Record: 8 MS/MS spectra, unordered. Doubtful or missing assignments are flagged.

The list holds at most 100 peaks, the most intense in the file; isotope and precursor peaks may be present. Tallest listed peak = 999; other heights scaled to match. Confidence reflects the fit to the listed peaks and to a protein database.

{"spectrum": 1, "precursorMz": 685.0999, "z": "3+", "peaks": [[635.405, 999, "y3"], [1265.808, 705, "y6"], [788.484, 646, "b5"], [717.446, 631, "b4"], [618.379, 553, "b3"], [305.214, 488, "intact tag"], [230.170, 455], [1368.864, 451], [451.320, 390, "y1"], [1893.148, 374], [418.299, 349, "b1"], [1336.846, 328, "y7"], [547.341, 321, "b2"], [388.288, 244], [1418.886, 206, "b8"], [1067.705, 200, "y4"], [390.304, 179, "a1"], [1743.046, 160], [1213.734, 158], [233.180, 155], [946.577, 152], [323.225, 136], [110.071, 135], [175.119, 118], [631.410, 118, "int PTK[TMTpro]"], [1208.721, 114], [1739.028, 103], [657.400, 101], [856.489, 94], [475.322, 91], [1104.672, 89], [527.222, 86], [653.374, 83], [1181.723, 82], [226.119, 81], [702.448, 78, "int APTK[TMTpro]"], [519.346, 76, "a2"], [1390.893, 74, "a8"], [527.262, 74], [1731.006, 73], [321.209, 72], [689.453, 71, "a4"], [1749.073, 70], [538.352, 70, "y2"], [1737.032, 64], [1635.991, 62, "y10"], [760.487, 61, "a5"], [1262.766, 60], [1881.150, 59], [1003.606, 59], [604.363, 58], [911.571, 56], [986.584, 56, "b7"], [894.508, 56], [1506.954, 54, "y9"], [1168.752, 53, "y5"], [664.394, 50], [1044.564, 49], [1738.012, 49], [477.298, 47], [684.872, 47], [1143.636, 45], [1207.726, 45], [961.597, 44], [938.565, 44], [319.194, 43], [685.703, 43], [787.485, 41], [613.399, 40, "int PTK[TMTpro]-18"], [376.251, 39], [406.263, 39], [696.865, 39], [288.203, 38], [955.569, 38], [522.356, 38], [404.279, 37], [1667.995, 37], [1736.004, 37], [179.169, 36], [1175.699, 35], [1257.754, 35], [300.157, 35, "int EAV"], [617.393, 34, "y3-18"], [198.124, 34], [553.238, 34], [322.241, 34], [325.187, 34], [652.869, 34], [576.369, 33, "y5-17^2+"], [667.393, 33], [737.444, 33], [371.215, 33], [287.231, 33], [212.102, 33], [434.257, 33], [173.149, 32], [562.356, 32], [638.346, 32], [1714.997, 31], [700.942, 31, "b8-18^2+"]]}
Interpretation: [TMTpro]-LEAVAPTK[TMTpro]PSK[TMTpro] 0.99
Protein: Filamin-A (Flna, Q8BTM8); Precursor neutral mass: 2052.278 Da

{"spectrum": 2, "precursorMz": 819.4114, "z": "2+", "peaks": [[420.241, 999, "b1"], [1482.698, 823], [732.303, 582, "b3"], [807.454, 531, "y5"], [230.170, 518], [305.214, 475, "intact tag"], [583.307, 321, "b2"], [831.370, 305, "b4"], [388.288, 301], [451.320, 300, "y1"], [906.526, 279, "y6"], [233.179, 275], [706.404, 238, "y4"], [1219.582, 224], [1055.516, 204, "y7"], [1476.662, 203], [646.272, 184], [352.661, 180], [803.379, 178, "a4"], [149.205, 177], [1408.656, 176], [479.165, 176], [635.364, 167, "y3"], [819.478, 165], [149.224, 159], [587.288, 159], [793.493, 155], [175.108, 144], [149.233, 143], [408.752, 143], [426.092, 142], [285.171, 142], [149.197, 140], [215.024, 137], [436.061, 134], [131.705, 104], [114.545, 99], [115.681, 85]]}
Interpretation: [+304.2071]-DYC[+45.9877]VTAN[-17.0265]SK[+304.2071] 0.40
Precursor neutral mass: 1636.808 Da

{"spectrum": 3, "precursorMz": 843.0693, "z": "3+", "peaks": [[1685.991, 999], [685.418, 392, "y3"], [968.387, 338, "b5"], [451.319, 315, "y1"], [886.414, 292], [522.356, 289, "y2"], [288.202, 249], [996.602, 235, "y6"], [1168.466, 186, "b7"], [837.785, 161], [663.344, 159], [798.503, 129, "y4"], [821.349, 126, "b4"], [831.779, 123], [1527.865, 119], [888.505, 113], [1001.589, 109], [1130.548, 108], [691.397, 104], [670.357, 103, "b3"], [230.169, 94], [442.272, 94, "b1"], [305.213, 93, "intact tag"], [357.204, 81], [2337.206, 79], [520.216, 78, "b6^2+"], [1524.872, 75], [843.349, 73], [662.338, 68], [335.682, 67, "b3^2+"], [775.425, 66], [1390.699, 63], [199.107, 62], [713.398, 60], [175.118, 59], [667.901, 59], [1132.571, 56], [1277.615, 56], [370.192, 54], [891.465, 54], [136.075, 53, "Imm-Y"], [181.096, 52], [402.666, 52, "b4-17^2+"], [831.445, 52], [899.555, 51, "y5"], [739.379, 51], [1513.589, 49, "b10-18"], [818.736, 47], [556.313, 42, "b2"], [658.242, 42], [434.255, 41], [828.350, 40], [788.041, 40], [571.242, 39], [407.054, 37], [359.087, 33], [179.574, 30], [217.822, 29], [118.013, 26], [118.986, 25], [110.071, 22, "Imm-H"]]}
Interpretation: [+304.2071]-HNNC[+47.9847]M[+15.9949]AEC[+45.9877]LTPTIYAK[+304.2071] 0.40
Precursor neutral mass: 2526.186 Da

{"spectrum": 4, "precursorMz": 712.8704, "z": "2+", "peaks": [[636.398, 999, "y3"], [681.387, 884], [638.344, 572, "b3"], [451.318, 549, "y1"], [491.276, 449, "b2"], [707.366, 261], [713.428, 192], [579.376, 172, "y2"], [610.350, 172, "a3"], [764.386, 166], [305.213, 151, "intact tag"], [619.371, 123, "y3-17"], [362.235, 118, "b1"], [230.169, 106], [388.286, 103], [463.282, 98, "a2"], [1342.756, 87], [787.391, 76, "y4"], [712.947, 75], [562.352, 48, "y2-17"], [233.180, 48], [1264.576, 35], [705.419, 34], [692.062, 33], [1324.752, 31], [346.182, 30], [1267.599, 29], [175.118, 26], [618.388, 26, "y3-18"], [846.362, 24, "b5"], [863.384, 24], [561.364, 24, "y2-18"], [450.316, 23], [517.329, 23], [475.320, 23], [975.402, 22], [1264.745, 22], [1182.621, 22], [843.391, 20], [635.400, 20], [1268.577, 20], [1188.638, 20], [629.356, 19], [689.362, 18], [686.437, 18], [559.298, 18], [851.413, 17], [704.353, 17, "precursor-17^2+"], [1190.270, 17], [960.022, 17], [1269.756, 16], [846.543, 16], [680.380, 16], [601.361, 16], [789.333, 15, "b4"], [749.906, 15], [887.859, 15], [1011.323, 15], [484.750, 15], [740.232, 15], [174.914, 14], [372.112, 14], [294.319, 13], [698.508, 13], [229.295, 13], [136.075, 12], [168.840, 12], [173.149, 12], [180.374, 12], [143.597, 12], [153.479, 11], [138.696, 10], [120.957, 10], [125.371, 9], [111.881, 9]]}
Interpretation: [+304.2071]-GEFC[+47.9847]GQK[+304.2071] 0.40
Precursor neutral mass: 1423.726 Da

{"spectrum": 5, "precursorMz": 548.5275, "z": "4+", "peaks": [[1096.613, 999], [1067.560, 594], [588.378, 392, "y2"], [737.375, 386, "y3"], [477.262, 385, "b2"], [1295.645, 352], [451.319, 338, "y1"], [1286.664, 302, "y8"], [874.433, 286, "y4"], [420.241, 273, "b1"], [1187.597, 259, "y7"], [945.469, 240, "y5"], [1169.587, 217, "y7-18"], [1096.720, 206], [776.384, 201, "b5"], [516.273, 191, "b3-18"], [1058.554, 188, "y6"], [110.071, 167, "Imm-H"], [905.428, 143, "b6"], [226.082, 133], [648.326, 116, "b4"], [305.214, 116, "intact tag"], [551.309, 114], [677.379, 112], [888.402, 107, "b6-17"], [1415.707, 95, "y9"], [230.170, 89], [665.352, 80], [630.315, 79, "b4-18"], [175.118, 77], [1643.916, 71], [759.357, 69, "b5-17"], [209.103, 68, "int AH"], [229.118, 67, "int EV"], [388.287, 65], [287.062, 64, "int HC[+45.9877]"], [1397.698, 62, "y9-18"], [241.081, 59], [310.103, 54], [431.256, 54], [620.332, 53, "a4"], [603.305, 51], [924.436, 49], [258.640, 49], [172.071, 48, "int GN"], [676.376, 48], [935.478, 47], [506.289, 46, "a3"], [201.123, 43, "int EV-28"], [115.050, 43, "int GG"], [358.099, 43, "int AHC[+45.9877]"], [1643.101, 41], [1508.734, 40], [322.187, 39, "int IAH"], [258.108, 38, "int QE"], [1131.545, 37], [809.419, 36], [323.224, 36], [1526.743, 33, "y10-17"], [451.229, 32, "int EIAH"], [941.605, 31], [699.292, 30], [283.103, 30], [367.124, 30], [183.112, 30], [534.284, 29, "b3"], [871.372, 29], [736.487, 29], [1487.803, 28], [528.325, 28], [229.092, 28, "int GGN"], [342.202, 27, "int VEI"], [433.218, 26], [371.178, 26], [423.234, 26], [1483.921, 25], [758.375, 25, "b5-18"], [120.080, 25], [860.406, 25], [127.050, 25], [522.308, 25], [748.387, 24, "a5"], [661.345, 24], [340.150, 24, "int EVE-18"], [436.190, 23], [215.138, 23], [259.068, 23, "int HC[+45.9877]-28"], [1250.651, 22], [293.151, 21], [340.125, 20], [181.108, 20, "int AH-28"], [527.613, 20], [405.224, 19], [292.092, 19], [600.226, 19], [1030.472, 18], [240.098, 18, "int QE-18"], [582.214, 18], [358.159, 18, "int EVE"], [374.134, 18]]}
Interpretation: [+304.2071]-N[+0.9840]GGNQEVEIAHC[+45.9877]HK[+304.2071] 0.90
Protein: cAMP-dependent protein kinase type II-alpha regulatory subunit (Prkar2a, P12367); Precursor neutral mass: 2190.081 Da

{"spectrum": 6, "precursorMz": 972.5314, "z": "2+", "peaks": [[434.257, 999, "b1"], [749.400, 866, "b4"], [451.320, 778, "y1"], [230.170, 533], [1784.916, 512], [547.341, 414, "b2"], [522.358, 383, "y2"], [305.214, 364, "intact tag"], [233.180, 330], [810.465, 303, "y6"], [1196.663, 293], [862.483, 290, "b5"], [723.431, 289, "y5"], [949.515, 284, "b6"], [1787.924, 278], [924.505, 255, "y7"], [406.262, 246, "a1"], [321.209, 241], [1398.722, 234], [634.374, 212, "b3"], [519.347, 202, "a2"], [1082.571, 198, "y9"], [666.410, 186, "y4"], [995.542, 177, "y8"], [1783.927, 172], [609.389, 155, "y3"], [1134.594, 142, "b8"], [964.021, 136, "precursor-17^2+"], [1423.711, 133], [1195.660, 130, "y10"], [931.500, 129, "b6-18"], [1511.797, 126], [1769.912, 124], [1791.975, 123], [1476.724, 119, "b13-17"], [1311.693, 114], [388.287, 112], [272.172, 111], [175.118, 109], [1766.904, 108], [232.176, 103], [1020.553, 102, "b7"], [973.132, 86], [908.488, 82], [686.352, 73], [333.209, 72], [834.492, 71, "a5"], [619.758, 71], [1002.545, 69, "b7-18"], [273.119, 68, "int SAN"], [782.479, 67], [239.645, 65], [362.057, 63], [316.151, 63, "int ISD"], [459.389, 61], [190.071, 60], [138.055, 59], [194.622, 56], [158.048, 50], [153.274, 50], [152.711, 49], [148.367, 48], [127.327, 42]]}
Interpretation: [TMTpro]-EISDLSANSGGSAK[TMTpro] 0.99
Protein: Sodium/potassium-transporting ATPase subunit gamma (Fxyd2, Q04646); Precursor neutral mass: 1943.048 Da

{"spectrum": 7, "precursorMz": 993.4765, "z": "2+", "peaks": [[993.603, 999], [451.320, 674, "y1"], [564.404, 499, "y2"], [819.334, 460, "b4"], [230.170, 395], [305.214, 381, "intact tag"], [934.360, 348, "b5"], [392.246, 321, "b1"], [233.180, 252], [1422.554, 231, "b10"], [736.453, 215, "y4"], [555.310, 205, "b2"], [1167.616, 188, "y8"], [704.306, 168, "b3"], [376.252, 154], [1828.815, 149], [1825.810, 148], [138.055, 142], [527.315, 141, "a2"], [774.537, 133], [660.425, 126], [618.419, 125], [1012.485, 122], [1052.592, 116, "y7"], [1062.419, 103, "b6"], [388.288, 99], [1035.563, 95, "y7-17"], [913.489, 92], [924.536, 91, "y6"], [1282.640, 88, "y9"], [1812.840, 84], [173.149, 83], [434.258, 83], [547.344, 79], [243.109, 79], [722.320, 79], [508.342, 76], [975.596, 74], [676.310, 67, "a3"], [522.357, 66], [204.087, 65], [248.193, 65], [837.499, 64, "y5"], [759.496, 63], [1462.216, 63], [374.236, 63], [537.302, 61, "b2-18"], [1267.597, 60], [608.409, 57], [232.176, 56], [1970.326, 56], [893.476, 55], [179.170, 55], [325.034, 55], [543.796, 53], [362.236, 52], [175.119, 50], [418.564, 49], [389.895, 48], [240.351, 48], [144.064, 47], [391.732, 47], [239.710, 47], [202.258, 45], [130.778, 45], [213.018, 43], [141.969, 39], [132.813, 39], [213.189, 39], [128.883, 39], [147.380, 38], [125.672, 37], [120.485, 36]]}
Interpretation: [+304.2071]-SYC[+45.9877]N[+0.9840]DQSTGDIK[+304.2071] 0.90
Protein: Hypoxanthine-guanine phosphoribosyltransferase (Hprt1, P00493); Precursor neutral mass: 1984.938 Da

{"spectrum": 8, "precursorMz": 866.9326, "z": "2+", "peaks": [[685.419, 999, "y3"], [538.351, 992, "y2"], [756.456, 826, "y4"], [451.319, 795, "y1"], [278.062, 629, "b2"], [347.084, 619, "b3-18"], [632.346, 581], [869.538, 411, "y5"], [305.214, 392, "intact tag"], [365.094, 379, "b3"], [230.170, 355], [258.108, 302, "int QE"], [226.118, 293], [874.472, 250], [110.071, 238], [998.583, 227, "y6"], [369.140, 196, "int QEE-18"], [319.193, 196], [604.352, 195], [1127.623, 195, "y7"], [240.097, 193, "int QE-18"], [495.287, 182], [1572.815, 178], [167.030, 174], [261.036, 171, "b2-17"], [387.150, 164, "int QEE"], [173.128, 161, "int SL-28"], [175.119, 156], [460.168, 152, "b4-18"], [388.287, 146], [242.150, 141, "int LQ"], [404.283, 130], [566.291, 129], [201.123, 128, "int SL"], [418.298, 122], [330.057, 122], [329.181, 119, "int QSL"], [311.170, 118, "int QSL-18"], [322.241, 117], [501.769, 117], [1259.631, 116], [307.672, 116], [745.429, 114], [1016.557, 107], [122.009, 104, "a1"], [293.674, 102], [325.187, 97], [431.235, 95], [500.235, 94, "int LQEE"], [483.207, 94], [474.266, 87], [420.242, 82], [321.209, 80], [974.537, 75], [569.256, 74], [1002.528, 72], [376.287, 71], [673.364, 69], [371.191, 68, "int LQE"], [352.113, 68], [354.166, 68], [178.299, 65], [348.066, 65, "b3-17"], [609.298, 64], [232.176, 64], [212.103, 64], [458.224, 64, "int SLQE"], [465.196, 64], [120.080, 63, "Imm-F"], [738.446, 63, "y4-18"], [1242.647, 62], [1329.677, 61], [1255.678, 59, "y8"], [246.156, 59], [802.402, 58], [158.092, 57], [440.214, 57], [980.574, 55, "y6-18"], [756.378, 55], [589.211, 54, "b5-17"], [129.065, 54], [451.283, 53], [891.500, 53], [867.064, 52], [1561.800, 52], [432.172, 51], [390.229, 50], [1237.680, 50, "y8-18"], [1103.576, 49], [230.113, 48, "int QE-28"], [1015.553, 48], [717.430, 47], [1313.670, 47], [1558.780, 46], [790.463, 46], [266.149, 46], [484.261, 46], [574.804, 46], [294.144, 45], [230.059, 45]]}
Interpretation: C[+45.9877]QSLQEELAFSK[+304.2071] 0.90
Protein: Lamin-B2 (Lmnb2, P21619); Precursor neutral mass: 1731.851 Da

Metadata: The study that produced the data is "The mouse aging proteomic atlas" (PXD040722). The specimen is from Mus musculus. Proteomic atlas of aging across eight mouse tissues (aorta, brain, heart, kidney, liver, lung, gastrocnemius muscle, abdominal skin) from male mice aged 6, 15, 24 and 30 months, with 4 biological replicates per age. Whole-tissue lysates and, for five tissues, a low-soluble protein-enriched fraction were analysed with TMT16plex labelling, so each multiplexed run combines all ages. Proteins were proteolysed with trypsin. Spectra were acquired on Orbitrap Fusion Lumos.